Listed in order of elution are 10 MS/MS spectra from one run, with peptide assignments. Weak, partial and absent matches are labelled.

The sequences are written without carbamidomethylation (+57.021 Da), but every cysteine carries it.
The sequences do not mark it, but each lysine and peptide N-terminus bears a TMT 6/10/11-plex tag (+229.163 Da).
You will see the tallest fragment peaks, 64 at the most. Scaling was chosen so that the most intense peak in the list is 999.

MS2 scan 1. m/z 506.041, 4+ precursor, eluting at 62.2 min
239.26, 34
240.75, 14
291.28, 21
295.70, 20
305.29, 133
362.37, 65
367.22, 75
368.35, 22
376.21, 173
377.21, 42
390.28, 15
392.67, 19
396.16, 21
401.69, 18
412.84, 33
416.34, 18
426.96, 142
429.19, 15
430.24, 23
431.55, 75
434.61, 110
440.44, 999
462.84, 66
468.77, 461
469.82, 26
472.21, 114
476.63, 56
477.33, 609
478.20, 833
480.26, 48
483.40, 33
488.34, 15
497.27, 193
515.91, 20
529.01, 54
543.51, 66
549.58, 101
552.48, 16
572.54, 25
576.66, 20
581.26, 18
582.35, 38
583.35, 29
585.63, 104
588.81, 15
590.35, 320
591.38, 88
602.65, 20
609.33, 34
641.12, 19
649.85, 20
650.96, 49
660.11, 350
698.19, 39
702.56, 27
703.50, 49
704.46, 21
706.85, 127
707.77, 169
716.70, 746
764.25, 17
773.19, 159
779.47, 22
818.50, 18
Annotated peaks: 305.29 b3(2+); 367.22 b1; 368.35 b1 M+1; 376.21 y1; 377.21 y1 M+1; 426.96 b5(2+); 440.44 b9(3+); 477.33 y2; 478.20 y6(2+) or b10(3+); 480.26 b2; 483.40 b6(2+); 529.01 y7(2+); 549.58 b12(3+); 585.63 y8(2+); 590.35 y3; 591.38 y3 M+1; 609.33 b3; 649.85 y9(2+); 660.11 b9(2+); 703.50 y4; 704.46 y4 M+1; 706.85 y10(2+); 707.77 b10-H2O(2+) or b10-NH3(2+); 716.70 b10(2+); 773.19 b11(2+)
Proposed sequence: HLENELTHDIITK
Certainty: confident, 99%
Chemical formula: C84[13C]8H151N21[15N]2O27 | Calculated monoisotopic mass: 2020.1359 Da | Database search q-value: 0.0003 | From protein: Alpha-1-antitrypsin (SERPINA1, P01009) | Organism: Homo sapiens | Residues the ladder does not order: T7-D9

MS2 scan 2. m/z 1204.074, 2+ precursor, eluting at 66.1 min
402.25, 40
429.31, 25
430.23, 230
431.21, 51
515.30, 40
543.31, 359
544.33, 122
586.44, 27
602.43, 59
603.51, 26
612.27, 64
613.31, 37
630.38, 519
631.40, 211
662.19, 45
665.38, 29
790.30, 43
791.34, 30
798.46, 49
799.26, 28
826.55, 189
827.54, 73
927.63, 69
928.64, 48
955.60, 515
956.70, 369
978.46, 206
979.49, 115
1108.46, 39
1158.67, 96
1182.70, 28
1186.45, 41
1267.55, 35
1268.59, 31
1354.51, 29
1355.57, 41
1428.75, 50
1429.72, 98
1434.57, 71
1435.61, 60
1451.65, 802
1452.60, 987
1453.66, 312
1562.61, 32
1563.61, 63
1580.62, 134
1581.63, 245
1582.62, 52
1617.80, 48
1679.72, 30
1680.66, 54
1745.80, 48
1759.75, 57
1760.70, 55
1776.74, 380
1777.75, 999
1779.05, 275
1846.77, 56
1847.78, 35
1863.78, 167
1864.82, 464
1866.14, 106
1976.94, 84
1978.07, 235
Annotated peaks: 402.25 a2; 430.23 b2; 431.21 y4; 515.30 a3; 543.31 b3; 544.33 b3 M+1; 602.43 a4; 612.27 b4-H2O; 630.38 b4; 631.40 b4 M+1; 662.19 y6; 790.30 y7; 798.46 a6; 826.55 b6; 827.54 b6 M+1; 927.63 a7; 955.60 b7; 956.70 b7 M+1; 978.46 y9; 979.49 y9 M+1; 1267.55 y11; 1268.59 y11 M+1; 1354.51 y12; 1428.75 b11; 1434.57 y13-NH3; 1435.61 y13-NH3 M+1; 1451.65 y13; 1562.61 y14-H2O; 1563.61 y14-NH3; 1580.62 y14; 1679.72 y15; 1759.75 y16-NH3; 1760.70 y16-NH3 M+1; 1776.74 y16; 1846.77 y17-NH3; 1847.78 y17-NH3 M+1; 1863.78 y17; 1976.94 y18
Proposed sequence: TVLSPVEPSCEGMQCAAGQR as its M+1 isotope
Certainty: leaning, 75%
Other contenders: TVLSPVEPSCEGMQ[Deamidated]CAAGQR (doubtful, 25%)
The 1 Da shift has two readings: isotope or deamidation.
From protein: IgGFc-binding protein (FCGBP, Q9Y6R7) | Organism: Homo sapiens

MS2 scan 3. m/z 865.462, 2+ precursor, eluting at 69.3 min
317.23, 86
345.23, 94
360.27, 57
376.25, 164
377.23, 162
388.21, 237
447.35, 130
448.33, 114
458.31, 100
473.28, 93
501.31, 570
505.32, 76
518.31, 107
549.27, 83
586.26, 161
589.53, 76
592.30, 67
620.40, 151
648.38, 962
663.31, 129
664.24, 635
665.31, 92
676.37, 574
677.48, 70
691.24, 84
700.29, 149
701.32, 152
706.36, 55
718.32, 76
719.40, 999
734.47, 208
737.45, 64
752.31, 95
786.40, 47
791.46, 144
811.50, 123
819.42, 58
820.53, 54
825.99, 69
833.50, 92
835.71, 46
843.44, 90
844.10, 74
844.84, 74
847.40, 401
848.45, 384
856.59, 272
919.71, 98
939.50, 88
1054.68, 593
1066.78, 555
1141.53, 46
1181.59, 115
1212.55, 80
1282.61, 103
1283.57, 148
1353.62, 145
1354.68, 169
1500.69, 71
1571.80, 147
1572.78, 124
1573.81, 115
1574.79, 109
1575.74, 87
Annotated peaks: 376.25 y1; 377.23 b1; 447.35 y2; 501.31 y3-NH3; 518.31 y3; 549.27 b3; 589.53 y4; 664.24 b4; 665.31 b4 M+1; 676.37 y5; 791.46 y6; 811.50 b5; 856.59 precursor-H2O(2+); 939.50 b6; 1054.68 b7; 1066.78 y8; 1141.53 b8; 1181.59 y9; 1212.55 b9; 1282.61 y10; 1283.57 b10; 1353.62 y11; 1354.68 b11
Proposed sequence: FATDFQDSAAAK
Certainty: confident, 99%
Chemical formula: C72[13C]8H122N16[15N]2O24 | Calculated monoisotopic mass: 1728.9088 Da | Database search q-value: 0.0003 | From protein: Alpha-1-antichymotrypsin (SERPINA3, P01011) | Organism: Homo sapiens | Residues the ladder does not order: none

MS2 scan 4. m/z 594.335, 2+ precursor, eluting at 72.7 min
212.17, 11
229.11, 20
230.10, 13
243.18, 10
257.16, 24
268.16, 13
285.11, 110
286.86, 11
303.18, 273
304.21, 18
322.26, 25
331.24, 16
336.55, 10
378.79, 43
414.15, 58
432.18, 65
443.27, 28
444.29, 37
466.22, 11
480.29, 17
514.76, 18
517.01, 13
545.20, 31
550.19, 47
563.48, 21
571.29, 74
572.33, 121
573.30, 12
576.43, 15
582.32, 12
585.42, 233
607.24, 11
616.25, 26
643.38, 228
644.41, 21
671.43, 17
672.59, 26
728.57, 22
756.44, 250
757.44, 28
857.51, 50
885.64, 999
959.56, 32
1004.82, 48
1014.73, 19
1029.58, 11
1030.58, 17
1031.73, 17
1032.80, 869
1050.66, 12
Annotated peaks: 285.11 y2-H2O; 303.18 a1 or y2; 414.15 y3-H2O; 432.18 y3; 444.29 b2; 545.20 y4; 572.33 b3; 573.30 b3 M+1; 585.42 precursor-H2O(2+); 616.25 y5; 643.38 b4; 644.41 b4 M+1; 728.57 a5; 756.44 b5; 757.44 b5 M+1; 885.64 b6; 1032.80 b7
Proposed sequence: TLQALEFH
Certainty: confident, 99%
Chemical formula: C52[13C]4H87N12[15N]O15 | Calculated monoisotopic mass: 1186.6549 Da | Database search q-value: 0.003 | From protein: Galectin-3-binding protein (LGALS3BP, Q08380) | Organism: Homo sapiens | Residues the ladder does not order: T1-L2

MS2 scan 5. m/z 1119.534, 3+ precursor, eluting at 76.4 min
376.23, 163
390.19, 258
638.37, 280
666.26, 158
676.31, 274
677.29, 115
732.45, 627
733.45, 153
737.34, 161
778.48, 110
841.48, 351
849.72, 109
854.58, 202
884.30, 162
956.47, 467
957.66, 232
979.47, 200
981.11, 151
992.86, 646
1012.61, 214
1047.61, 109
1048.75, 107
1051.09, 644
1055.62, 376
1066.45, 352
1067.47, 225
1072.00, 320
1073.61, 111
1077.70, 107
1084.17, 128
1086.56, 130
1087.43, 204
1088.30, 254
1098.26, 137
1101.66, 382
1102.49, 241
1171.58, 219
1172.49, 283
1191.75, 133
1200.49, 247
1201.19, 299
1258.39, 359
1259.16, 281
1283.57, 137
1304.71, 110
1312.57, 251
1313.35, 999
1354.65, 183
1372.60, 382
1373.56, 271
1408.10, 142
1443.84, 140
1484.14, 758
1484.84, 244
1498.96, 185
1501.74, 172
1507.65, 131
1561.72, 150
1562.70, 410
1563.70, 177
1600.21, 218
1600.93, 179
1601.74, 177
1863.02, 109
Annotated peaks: 390.19 y4; 732.45 y8; 733.45 y8 M+1; 778.48 b13(2+); 841.48 b6; 956.47 b7; 957.66 b7 M+1; 979.47 y20(2+); 992.86 b17(2+); 1047.61 y11; 1072.00 y23(2+); 1086.56 y12-H2O; 1087.43 y12-NH3; 1201.19 y25(2+); 1258.39 y26(2+); 1313.35 b24(2+); 1372.60 y28(2+); 1373.56 y15; 1408.10 y29(2+); 1443.84 y30(2+); 1484.14 b28(2+); 1507.65 y31(2+)
Proposed sequence: LQAALDDEEAGGRPAMEPGN[Deamidated]GSLDLGGDSAGR
Certainty: doubtful, 30%
Other contenders: something unlisted (leaning, 70%)

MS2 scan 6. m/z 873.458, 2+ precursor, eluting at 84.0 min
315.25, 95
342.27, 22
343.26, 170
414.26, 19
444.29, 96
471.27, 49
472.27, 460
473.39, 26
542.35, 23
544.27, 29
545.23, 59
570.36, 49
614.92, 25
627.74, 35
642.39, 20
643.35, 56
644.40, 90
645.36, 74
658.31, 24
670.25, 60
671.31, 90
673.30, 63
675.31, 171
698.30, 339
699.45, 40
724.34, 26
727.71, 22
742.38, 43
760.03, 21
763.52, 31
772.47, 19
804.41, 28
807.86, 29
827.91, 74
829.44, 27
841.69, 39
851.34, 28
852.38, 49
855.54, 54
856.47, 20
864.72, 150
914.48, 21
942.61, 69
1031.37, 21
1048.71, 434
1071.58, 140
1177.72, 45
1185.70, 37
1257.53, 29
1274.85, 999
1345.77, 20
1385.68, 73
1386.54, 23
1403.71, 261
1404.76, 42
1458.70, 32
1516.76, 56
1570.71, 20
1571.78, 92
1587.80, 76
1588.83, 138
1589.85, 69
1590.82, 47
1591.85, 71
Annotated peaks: 315.25 a1; 343.26 b1; 444.29 a2; 472.27 b2; 473.39 b2 M+1; 544.27 y4-NH3; 658.31 y5-NH3; 675.31 y5; 698.30 b4; 699.45 b4 M+1; 804.41 y6; 864.72 precursor-H2O(2+); 914.48 a6; 942.61 b6; 1048.71 y8; 1071.58 b7; 1177.72 y9; 1185.70 b8; 1257.53 y10-NH3; 1274.85 y10; 1345.77 b9; 1385.68 y11-H2O; 1386.54 y11-H2O M+1; 1403.71 y11; 1404.76 y11 M+1; 1458.70 b10; 1571.78 b11
Proposed sequence: IEPEPFENCLLR
Certainty: confident, 99%
Chemical formula: C75[13C]4H125N18[15N]O23S | Calculated monoisotopic mass: 1744.9021 Da | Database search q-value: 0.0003 | From protein: Glutathione synthetase (GSS, P48637) | Organism: Homo sapiens | Residues the ladder does not order: P5-F6

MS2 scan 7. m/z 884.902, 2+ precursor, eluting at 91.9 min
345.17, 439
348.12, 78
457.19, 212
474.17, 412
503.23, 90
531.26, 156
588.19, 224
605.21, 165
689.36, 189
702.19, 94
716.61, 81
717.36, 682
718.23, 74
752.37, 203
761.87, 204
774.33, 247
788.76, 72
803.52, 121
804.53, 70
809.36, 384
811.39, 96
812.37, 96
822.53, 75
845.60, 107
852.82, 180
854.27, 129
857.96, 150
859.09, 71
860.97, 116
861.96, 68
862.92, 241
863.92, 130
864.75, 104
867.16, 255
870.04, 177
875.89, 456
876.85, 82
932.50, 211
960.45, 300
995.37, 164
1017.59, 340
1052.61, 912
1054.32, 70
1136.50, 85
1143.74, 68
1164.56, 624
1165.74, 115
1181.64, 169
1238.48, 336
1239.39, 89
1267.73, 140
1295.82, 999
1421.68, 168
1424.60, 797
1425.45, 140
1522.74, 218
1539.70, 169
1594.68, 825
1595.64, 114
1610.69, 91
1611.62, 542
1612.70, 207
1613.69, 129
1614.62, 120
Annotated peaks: 345.17 b1; 457.19 y4-NH3; 474.17 y4; 503.23 a2; 531.26 b2; 588.19 b3 or y5-NH3; 605.21 y5; 689.36 a4; 717.36 b4; 718.23 b4 M+1; 752.37 y6; 774.33 b5; 809.36 y7; 875.89 precursor-H2O(2+); 960.45 b6; 995.37 y8; 1017.59 b7; 1052.61 y9; 1136.50 a8; 1164.56 b8; 1165.74 b8 M+1; 1181.64 y10; 1238.48 y11; 1239.39 y11 M+1; 1424.60 y12; 1425.45 y12 M+1; 1594.68 b12; 1595.64 b12 M+1
Proposed sequence: N[Deamidated]WGEGWGFMPSDR
Certainty: confident, 99%
Chemical formula: C77[13C]4H110N19[15N]O23S | Calculated monoisotopic mass: 1767.7878 Da | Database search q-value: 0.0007 | Residues the ladder does not order: P10-D12

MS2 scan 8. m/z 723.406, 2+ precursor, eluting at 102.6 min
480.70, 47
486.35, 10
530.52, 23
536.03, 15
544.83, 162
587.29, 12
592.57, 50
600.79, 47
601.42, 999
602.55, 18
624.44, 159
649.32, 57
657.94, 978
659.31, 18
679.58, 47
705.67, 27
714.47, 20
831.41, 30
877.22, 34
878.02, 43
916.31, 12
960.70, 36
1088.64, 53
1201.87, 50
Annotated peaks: 486.35 y4; 714.47 precursor-H2O(2+); 831.41 b6; 960.70 b7; 1088.64 b8; 1201.87 b9
Proposed sequence: ETSGNLEQLLL
Certainty: fairly confident, 90%
Chemical formula: C60[13C]4H109N14[15N]O22 | Calculated monoisotopic mass: 1444.7976 Da | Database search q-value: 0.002 | From protein: Annexin A5 (ANXA5, P08758) | Organism: Homo sapiens | Residues the ladder does not order: E1-L6

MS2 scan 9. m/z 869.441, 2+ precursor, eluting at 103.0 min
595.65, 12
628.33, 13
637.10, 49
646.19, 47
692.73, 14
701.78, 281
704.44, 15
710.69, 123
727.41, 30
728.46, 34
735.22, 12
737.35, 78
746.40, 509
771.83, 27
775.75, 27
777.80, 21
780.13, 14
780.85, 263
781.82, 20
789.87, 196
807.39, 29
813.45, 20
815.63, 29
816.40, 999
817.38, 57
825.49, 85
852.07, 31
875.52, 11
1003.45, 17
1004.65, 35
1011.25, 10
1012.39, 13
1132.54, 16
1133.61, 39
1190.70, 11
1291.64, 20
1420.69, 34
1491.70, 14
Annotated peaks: 727.41 b5
Proposed sequence: AVLDVFEEGTEASAA
Certainty: fairly confident, 90%
Chemical formula: C73[13C]4H121N16[15N]O28 | Calculated monoisotopic mass: 1736.8672 Da | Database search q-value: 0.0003 | From protein: Alpha-1-antichymotrypsin (SERPINA3, P01011) | Organism: Homo sapiens | Residues the ladder does not order: A1-V5, F6-A15

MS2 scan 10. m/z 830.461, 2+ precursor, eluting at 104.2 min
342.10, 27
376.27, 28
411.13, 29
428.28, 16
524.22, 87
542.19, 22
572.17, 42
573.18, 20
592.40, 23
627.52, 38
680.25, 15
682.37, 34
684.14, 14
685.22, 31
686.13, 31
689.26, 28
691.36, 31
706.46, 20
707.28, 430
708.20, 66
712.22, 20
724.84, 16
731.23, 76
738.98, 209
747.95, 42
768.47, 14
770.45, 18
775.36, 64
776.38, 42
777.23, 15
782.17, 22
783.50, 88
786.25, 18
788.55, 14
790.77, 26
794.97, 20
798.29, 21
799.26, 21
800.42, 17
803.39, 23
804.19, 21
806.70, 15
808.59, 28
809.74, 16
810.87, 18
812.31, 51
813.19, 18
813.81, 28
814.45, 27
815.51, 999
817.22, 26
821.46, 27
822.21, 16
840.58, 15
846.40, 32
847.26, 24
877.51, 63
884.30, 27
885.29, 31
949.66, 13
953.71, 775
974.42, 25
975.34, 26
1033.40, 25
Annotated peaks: 592.40 y5-H2O; 627.52 b4; 707.28 y6; 708.20 y6 M+1; 783.50 b6; 877.51 y8; 953.71 b8
Proposed sequence: VVAQGVGIPEDSIF
Certainty: leaning, 75%
Other contenders: something unlisted (doubtful, 25%)

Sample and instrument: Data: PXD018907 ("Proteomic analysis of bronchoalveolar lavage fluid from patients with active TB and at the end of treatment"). Sample origin: Homo sapiens. BALF supernatant filtered, concentrated, albumin/IgG depleted, acetone precipitated, FASP trypsin digestion, TMT 10-plex labelling, pooled, C18 StageTip high-pH fractionation (10 fractions); nanoLC C18, Orbitrap Fusion Lumos, positive DDA SPS-MS3. Sample details: material: bronchoalveolar lavage fluid supernatant; mixed groups: active TB pretreatment and end of treatment in one TMT set; extract: albumin and IgG depleted, C18 StageTip fractionated peptides; fraction: fraction 3. Cleavage enzyme: trypsin. Fragment spectra were generated by CID and measured on Orbitrap Fusion Lumos. Low-resolution MS/MS; allow 0.5 m/z on fragment masses.